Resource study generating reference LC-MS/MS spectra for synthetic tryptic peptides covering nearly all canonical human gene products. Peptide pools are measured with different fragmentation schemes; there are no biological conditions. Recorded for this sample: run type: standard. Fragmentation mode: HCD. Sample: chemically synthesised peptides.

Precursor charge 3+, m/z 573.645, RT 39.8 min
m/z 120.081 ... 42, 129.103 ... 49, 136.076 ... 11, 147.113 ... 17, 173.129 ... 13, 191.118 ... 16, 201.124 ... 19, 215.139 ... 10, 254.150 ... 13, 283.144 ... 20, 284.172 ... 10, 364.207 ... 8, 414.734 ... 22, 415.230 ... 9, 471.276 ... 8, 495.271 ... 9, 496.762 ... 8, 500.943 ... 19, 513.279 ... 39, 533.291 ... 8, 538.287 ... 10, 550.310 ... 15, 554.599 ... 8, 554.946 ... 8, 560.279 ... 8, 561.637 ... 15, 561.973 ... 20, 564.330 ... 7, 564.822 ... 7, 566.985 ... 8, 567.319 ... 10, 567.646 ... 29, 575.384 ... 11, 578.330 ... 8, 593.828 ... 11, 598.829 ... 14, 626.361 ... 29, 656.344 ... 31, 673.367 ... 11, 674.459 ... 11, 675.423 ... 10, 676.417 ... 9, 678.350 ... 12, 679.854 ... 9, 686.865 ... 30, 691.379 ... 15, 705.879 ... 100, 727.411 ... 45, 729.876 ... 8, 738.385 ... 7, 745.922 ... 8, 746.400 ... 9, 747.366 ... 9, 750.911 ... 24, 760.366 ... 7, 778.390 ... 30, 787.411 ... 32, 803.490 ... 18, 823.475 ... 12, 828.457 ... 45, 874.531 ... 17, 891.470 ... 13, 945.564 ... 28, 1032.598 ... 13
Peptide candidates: {"AFKWSSALTTLTQHK": 0.99}
Chemical formula: C79H123N21O22
Intensity explained: 49%
Backbone bonds with an ion: 11 of 14
Neutral mass: 1717.913 Da
Fragment assignments: 147.113 (y1), 284.172 (y2), 513.279 (y4), 626.361 (y5), 727.411 (y6), 364.207 (y6 2+), 828.457 (y7), 414.734 (y7 2+), 471.276 (y8 2+), 550.310 (y10 2+), 593.828 (y11 2+), 686.865 (y12 2+), 750.911 (y13 2+), 500.943 (y13 3+), 533.291 (b4), 778.390 (b7), 891.470 (b8), 496.762 (b9 2+), 129.103 (y1-H2O), 495.271 (y4-H2O), 678.350 (y12-NH3 2+), 538.287 (b10-H2O 2+), 191.118 (a2), 567.646 (precursor-H2O 3+), 215.139 (internal LT), 120.081 (imm(F))